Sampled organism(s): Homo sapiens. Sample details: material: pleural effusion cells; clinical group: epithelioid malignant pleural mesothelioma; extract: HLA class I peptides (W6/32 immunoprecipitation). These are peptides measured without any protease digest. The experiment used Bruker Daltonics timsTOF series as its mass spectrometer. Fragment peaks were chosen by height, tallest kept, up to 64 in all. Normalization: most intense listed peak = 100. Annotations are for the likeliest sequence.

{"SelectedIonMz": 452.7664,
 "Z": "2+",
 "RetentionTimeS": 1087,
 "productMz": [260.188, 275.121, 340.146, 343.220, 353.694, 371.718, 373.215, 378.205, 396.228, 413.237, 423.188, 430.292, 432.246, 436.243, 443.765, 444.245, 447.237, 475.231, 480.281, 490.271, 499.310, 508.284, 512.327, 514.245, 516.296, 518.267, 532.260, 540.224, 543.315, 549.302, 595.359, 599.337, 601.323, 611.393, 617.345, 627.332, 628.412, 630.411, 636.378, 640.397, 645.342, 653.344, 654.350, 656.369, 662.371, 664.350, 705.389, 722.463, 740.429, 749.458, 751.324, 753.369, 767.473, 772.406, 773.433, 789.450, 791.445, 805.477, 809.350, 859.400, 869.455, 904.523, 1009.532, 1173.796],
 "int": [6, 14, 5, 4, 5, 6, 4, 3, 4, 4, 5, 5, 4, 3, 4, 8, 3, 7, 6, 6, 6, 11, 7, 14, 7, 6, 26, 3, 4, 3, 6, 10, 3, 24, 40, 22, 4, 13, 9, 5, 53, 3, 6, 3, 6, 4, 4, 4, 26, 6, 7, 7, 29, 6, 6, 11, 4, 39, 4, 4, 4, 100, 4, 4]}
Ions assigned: 260.19 (y2+ +KL); 430.29 (y4+ +GL); 630.41 (y6+ +TV); 767.47 (y7+ +H); 275.12 (b2+ +HH); 475.23 (b4+ +TV); 532.26 (b5+ +G); 645.34 (b6+ +L); 773.43 (b7+ +K); 512.33 (y5-NH3+); 749.46 (y7-H2O+); 514.25 (b5-H2O+); 627.33 (b6-H2O+); 378.21 (b7-H2O++); 447.24 (a4+); 617.35 (a6+); 443.77 (prec-H2O++); 444.25 (prec-NH3++); 904.52 (prec+)
Top candidate: HHTVGLKL
Match confidence: very strong
Mods: none | Theoretical neutral mass: 903.5290 Da | Intensity explained: 54% | Organism: Homo sapiens | Residues whose order the peaks leave open: T3-V4